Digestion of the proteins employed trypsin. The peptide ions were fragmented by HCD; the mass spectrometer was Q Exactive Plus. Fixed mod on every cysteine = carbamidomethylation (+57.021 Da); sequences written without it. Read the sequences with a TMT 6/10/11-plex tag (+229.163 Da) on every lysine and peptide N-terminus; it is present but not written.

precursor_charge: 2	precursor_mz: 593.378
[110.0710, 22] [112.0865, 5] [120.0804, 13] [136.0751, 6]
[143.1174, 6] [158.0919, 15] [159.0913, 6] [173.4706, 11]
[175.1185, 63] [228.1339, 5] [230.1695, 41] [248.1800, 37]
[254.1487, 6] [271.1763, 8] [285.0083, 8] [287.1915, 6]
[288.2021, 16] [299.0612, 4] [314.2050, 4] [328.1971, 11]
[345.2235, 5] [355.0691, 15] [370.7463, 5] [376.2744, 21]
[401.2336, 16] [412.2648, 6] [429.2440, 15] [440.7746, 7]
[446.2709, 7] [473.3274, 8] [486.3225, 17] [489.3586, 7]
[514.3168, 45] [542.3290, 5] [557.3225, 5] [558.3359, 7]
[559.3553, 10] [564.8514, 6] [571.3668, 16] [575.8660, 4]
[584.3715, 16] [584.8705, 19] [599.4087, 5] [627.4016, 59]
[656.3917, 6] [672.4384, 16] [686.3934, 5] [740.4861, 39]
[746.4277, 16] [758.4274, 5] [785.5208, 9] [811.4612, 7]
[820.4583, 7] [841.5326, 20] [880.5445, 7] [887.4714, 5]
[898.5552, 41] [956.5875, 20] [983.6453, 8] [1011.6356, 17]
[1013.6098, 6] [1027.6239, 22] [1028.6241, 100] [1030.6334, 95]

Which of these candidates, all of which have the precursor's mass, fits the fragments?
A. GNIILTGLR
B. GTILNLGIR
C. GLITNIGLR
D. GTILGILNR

Answer: A
Series b and y, matched ions: 15 for A, 7 for B, 7 for C and 3 for D.

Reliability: very strong
Peak assignments: 112.0865: immonium R-NH3; 158.0919: y1-NH3; 175.1185: y1; 228.1339: internal-NI; 230.1695: cleaved tag; 271.1763: y2-NH3; 287.1915: b1; 288.2021: y2; 328.1971: y3-NH3; 345.2235: y3; 401.2336: b2; 429.2440: y4-NH3; 446.2709: y4; 486.3225: a3; 514.3168: b3; 542.3290: y5-NH3; 559.3553: y5; 584.3715: prec-H2O^2; 584.8705: prec-NH3^2; 599.4087: a4; 627.4016: b4; 672.4384: y6; 740.4861: b5; 785.5208: y7; 841.5326: b6; 880.5445: b7-H2O; 898.5552: b7; 983.6453: a8; 1011.6356: b8